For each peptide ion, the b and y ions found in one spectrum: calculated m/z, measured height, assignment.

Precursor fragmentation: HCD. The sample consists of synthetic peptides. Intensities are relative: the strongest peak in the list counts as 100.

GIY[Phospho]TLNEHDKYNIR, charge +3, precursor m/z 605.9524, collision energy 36
  171.113/45.0 <b2>
  175.119/47.0 <y1>
  288.203/17.0 <y2>
  347.206/2.0 <y5++>
  402.246/33.0 <y3>
  404.719/3.0 <y6++>
  414.142/29.0 <b3>
  473.249/47.0 <y7++>
  515.190/7.0 <b4>
  537.770/15.0 <y8++>
  565.309/57.0 <y4>
  594.791/68.0 <y9++>
  651.333/64.0 <y10++>
  693.404/84.0 <y5>
  701.857/74.0 <y11++>
  808.431/88.0 <y6>
  823.372/100.0 <y12++>
  945.490/67.0 <y7>
  1074.533/32.0 <y8>
  1188.576/29.0 <y9>
  1301.660/7.0 <y10>

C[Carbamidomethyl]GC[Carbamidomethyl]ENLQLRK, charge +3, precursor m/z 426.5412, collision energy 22
  147.113/7.1 <y1>
  218.059/14.3 <b2>
  272.682/7.1 <y4++>
  303.214/7.1 <y2>
  329.224/14.3 <y5++>
  378.090/7.1 <b3>
  386.245/21.4 <y6++>
  416.298/28.6 <y3>
  450.767/42.8 <y7++>
  507.133/7.1 <b4>
  530.782/82.1 <y8++>
  544.357/39.3 <y4>
  559.293/100.0 <y9++>
  621.176/25.0 <b5>
  657.441/7.1 <y5>
  734.260/3.6 <b6>

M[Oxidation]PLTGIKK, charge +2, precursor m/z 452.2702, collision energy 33
  147.113/100.0 <y1>
  245.095/30.0 <b2>
  275.208/55.0 <y2>
  358.180/24.0 <b3>
  378.753/41.0 <y7++>
  388.292/6.0 <y3>
  445.313/39.0 <y4>
  459.227/5.0 <b4>
  516.249/8.0 <b5>
  546.361/94.0 <y5>
  629.333/5.0 <b6>
  659.445/61.0 <y6>
  756.498/81.0 <y7>

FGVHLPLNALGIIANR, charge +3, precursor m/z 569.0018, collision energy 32
  175.119/5.0 <y1>
  237.145/2.0 <y4++>
  289.162/4.0 <y2>
  293.687/1.0 <y5++>
  360.199/22.0 <y3>
  439.748/14.0 <b8++>
  441.224/4.0 <b4>
  473.283/46.0 <y4>
  475.266/14.0 <b9++>
  554.309/19.0 <b5>
  560.319/2.0 <b11++>
  586.367/14.0 <y5>
  643.389/100.0 <y6>
  651.361/1.0 <b6>
  756.473/12.0 <y7>
  764.445/6.0 <b7>
  827.510/3.0 <y8>
  878.488/10.0 <b8>
  941.553/1.0 <y9>
  949.525/22.0 <b9>
  1062.609/1.0 <b10>
  1119.631/8.0 <b11>

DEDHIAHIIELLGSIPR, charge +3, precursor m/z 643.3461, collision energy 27
  175.119/4.0 <y1>
  272.172/9.0 <y2>
  321.700/2.0 <y6++>
  385.256/3.0 <y3>
  409.675/22.0 <b7++>
  466.217/32.0 <b8++>
  472.288/12.0 <y4>
  497.163/3.0 <b4>
  522.759/20.0 <b9++>
  529.309/91.0 <y5>
  587.280/100.0 <b10++>
  610.247/3.0 <b5>
  642.393/41.0 <y6>
  643.822/75.0 <b11++>
  659.896/2.0 <y12++>
  681.284/4.0 <b6>
  700.364/16.0 <b12++>
  716.438/3.0 <y13++>
  755.477/18.0 <y7>
  772.391/1.0 <b14++>
  784.967/2.0 <y14++>
  818.343/22.0 <b7>
  842.481/5.0 <y15++>
  884.520/29.0 <y8>
  931.427/10.0 <b8>
  997.604/15.0 <y9>
  1044.511/4.0 <b9>
  1173.553/9.0 <b10>
  1286.638/4.0 <b11>

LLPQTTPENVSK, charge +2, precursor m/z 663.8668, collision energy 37
  147.113/13.0 <y1>
  227.175/10.0 <b2>
  234.145/35.0 <y2>
  333.213/10.0 <y3>
  337.179/9.0 <y6++>
  387.703/2.0 <y7++>
  447.256/20.0 <y4>
  502.256/1.0 <y9++>
  550.783/24.0 <y10++>
  576.299/5.0 <y5>
  673.352/100.0 <y6>
  774.399/24.0 <y7>
  875.447/61.0 <y8>
  1003.505/11.0 <y9>
  1100.558/13.0 <y10>

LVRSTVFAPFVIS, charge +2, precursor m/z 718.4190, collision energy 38
  213.160/9.0 <b2>
  219.134/17.0 <y2>
  369.261/4.0 <b3>
  402.242/4.0 <b7++>
  437.761/13.0 <b8++>
  486.287/17.0 <b9++>
  557.341/3.0 <b5>
  559.821/1.0 <b10++>
  562.324/2.0 <y5>
  656.409/13.0 <b6>
  803.477/23.0 <b7>
  874.515/100.0 <b8>
  971.567/2.0 <b9>
  1118.636/43.0 <b10>
  1217.704/15.0 <b11>

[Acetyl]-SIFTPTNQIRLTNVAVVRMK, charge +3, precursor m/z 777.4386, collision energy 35
  147.113/4.0 <y1>
  243.134/10.0 <b2>
  390.202/11.0 <b3>
  491.250/5.0 <b4>
  533.323/3.0 <y4>
  632.391/3.0 <y5>
  643.890/4.0 <y11++>
  700.432/4.0 <y12++>
  703.428/6.0 <y6>
  764.461/3.0 <y13++>
  821.483/6.0 <y14++>
  872.007/9.0 <y15++>
  916.540/3.0 <y8>
  920.533/100.0 <y16++>
  949.031/12.0 <b17++>
  971.057/32.0 <y17++>
  1017.587/2.0 <y9>
  1027.081/2.0 <b18++>
  1044.591/23.0 <y18++>

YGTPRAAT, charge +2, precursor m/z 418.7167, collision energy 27
  120.066/19.0 <y1>
  221.092/35.0 <b2>
  258.150/10.0 <y5++>
  308.674/6.0 <y6++>
  322.140/8.0 <b3>
  418.241/4.0 <y4>
  515.294/100.0 <y5>
  616.341/30.0 <y6>
  673.363/77.0 <y7>
  717.368/11.0 <b7>

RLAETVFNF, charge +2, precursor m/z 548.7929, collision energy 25
  166.086/39.0 <y1>
  280.129/47.0 <y2>
  286.164/1.0 <b5++>
  335.698/7.0 <b6++>
  341.230/2.0 <b3>
  409.232/8.0 <b7++>
  427.198/15.0 <y3>
  466.253/3.0 <b8++>
  470.272/7.0 <b4>
  571.320/17.0 <b5>
  670.388/100.0 <b6>
  817.457/54.0 <b7>
  931.500/25.0 <b8>

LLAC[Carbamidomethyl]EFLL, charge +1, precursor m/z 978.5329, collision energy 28
  227.175/14.0 <b2>
  245.186/6.0 <y2>
  298.213/17.0 <b3>
  458.243/18.0 <b4>
  521.297/3.0 <y4>
  587.286/31.0 <b5>
  681.328/6.0 <y5>
  734.354/100.0 <b6>
  752.365/4.0 <y6>
  847.438/33.0 <b7>

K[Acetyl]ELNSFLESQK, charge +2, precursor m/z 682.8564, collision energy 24
  147.113/10.0 <y1>
  275.171/6.0 <y2>
  300.155/100.0 <b2>
  362.203/38.0 <y3>
  413.239/40.0 <b3>
  491.246/27.0 <y4>
  527.282/16.0 <b4>
  533.282/1.0 <y9++>
  604.330/22.0 <y5>
  614.314/10.0 <b5>
  751.398/20.0 <y6>
  761.383/7.0 <b6>
  838.430/36.0 <y7>
  874.467/5.0 <b7>
  952.473/54.0 <y8>
  1003.509/6.0 <b8>
  1065.557/99.0 <y9>
  1090.542/1.0 <b9>
  1194.600/17.0 <y10>
  1218.600/2.0 <b10>

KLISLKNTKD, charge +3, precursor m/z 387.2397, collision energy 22
  134.045/32.0 <y1>
  239.119/3.0 <y4++>
  242.186/5.0 <b2>
  262.140/7.0 <y2>
  303.166/13.0 <y5++>
  342.244/2.0 <b6++>
  355.270/7.0 <b3>
  359.708/3.0 <y6++>
  363.187/7.0 <y3>
  399.266/2.0 <b7++>
  403.224/18.0 <y7++>
  442.302/11.0 <b4>
  449.790/8.0 <b8++>
  459.766/62.0 <y8++>
  477.230/45.0 <y4>
  513.837/29.0 <b9++>
  516.308/100.0 <y9++>
  555.386/14.0 <b5>
  605.325/9.0 <y5>
  683.481/3.0 <b6>
  718.409/3.0 <y6>
  805.441/16.0 <y7>
  898.572/3.0 <b8>